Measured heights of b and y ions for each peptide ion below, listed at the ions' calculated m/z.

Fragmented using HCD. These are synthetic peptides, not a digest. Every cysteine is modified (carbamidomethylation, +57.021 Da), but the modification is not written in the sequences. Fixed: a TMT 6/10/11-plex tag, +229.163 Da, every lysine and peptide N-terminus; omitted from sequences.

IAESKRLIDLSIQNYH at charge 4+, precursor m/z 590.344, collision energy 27
1020.615,15 (b14(2+))
963.593,5 (b13(2+))
899.564,4 (b12(2+))
874.442,10 (y7)
761.358,2 (y6)
742.964,4 (b9(2+))
735.100,59 (b15(3+))
680.745,100 (b14(3+))
642.731,36 (b13(3+))
606.014,6 (y13(3+))
600.045,17 (b12(3+))
562.350,13 (b11(3+))
543.334,4 (b3)
533.340,4 (b10(3+))
495.645,45 (b9(3+))
433.183,4 (y3)
381.913,3 (b6(3+))
319.140,10 (y2)
156.077,65 (y1)

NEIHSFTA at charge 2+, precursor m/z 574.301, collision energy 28
810.431,10 (b5)
723.399,28 (b4)
675.346,2 (y6)
586.340,48 (b3)
562.262,6 (y5)
529.777,36 (b7(2+))
479.253,36 (b6(2+))
473.256,28 (b2)
425.203,2 (y4)
405.719,100 (b5(2+))
362.203,62 (b4(2+))
344.213,3 (b1)
338.171,4 (y3)
191.103,17 (y2)

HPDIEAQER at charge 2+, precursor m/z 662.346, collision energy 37
1020.531,4 (b7)
957.464,100 (y8)
892.473,5 (b6)
860.411,5 (y7)
821.435,8 (b5)
745.384,38 (y6)
692.393,2 (b4)
632.300,4 (y5)
579.309,20 (b3)
503.257,16 (y4)
446.740,5 (b6(2+))
411.221,6 (b5(2+))
367.229,60 (b1)
304.162,2 (y2)
175.119,20 (y1)

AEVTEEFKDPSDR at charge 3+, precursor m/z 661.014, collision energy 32
1351.669,2 (y9)
903.962,10 (b12(2+))
888.451,2 (b6)
840.918,1 (y12(2+))
776.396,1 (y11(2+))
759.409,3 (b5)
754.406,100 (b9(2+))
696.892,4 (b8(2+))
630.366,2 (b4)
611.817,3 (y8(2+))
547.296,4 (y7(2+))
529.318,3 (b3)
474.231,91 (y4)
430.250,4 (b2)
301.207,3 (b1)
175.119,18 (y1)

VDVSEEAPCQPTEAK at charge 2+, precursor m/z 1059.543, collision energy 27
1674.821,1 (y13)
1575.752,2 (y12)
1488.720,2 (y11)
1359.678,5 (y10)
1344.630,11 (b10)
1230.635,17 (y9)
1216.572,4 (b9)
1159.598,57 (y8)
1062.545,3 (y7)
1056.541,2 (b8)
959.488,100 (b7)
902.514,7 (y6)
888.451,58 (b6)
774.456,74 (y5)
759.409,30 (b5)
677.403,3 (y4)
630.366,20 (b4)
615.821,2 (y9(2+))
580.303,5 (y8(2+))
576.355,15 (y3)
543.334,48 (b3)
447.313,64 (y2)
444.266,96 (b2)
376.276,55 (y1)
329.239,42 (b1)

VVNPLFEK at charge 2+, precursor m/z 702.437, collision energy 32
1075.635,48 (y7)
1028.598,17 (b7)
976.567,48 (y6)
899.555,12 (b6)
862.524,88 (y5)
765.471,13 (y4)
752.487,19 (b5)
652.387,30 (y3)
542.350,100 (b3)
505.318,33 (y2)
431.765,6 (y5(2+))
428.307,63 (b2)
376.276,57 (y1)
329.239,93 (b1)